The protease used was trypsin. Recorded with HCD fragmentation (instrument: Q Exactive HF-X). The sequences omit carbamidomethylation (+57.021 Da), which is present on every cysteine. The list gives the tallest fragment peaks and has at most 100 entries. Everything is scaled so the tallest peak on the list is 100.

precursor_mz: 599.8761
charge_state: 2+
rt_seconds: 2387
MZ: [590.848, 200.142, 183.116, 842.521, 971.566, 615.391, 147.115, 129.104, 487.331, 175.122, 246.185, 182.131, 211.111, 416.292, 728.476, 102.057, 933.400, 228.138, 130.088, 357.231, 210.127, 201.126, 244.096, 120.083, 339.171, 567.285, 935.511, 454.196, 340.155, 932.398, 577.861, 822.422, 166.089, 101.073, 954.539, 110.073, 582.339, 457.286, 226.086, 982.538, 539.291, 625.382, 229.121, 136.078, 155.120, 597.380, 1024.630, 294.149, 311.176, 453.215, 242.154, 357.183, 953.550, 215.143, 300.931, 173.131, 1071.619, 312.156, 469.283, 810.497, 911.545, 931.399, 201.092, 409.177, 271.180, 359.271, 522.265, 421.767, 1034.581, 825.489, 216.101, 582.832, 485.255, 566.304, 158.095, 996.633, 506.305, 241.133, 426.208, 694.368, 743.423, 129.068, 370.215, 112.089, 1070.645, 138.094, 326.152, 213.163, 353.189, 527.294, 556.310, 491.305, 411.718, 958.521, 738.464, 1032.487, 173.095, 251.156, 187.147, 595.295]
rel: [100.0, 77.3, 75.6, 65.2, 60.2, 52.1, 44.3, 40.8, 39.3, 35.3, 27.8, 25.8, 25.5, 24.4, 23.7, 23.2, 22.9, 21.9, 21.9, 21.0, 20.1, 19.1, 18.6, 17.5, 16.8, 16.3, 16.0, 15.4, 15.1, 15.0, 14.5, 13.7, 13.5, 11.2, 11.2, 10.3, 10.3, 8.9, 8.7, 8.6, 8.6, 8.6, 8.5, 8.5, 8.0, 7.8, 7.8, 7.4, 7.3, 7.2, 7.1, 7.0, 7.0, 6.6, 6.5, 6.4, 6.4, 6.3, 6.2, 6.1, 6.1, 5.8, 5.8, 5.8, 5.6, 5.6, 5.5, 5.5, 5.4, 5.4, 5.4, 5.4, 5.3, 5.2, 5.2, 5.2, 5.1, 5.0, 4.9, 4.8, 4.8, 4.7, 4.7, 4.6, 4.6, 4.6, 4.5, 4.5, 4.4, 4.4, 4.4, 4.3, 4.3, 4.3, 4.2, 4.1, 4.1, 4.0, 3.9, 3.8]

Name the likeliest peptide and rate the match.
VTRPSLGVTLR
Probability correct: 95%
Competing matches: none in contention

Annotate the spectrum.
112.089 Imm-R-NH3, 158.095 y1-NH3, 173.131 a2, 175.122 y1, 183.116 b2-H2O, 201.126 b2, 271.180 y2-NH3, 357.231 b3, 421.767 y8^2+, 491.305 y9-NH3^2+, 810.497 b8, 825.489 y8-NH3, 842.521 y8, 911.545 b9, 996.633 a10, 1024.630 b10

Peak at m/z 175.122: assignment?
Ion: y1. m/z: 175.122. Corresponds to the last residue (R), charge 1+.

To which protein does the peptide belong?
Serine protease (CNY62_05420, A0A1D2LMJ5, Brochothrix thermosphacta), residues 332 to 342.

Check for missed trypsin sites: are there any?
No missed sites.

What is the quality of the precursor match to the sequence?
The theoretical value, m/z 599.8670, yields a relative error of +15.2 ppm.